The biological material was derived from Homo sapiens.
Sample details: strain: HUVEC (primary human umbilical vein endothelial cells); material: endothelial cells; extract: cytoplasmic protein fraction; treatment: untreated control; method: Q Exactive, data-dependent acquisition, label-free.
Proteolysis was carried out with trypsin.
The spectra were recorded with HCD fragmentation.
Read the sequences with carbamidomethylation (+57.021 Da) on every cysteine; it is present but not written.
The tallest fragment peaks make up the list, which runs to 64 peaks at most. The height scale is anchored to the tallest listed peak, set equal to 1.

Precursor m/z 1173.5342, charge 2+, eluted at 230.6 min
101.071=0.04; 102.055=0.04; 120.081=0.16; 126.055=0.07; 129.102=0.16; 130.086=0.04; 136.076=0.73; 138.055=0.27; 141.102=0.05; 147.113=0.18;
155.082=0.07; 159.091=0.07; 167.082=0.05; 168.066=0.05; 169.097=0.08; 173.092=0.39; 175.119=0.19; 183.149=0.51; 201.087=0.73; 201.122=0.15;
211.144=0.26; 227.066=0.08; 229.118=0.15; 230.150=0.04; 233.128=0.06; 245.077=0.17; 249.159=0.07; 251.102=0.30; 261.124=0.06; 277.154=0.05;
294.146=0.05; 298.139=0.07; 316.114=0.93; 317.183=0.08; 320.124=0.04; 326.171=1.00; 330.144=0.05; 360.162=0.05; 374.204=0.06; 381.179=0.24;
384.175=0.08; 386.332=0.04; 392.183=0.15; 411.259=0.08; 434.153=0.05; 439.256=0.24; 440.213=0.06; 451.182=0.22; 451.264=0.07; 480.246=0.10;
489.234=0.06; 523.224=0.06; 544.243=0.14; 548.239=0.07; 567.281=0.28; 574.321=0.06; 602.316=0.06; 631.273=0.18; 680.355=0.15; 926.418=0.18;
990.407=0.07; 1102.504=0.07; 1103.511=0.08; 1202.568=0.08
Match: AEDYPIDLYYLMDLSYSM[Oxidation]K [0.99]
Elemental formula: C107H156N20O35S2 | Precursor error: +2.3 ppm | Cleavages seen: 8 of 18 | Precursor neutral mass: 2345.054 Da | Order not shown by the fragments: A1-E2, Y4-Y10, L11-L14
Fragment matches: int PID = 326.171, b3 = 316.114, b2 = 201.087, Y immonium = 136.076, a2 = 173.092, int PIDL = 439.256, y3 = 381.179, y5 = 631.273, y1 = 147.113, y1-H2O = 129.102, int DLY = 392.183, y4 = 544.243, y4-CH4SO = 480.246, y10-CH4SO = 1202.568, y3-CH4SO = 317.183, y9 = 1103.511, int DYPI = 489.234, int YLMD = 523.224, int PIDLY = 602.316, int YPI = 374.204, y2 = 294.146, y1-NH3 = 130.086, y2-CH4SO = 230.150, E immonium = 102.055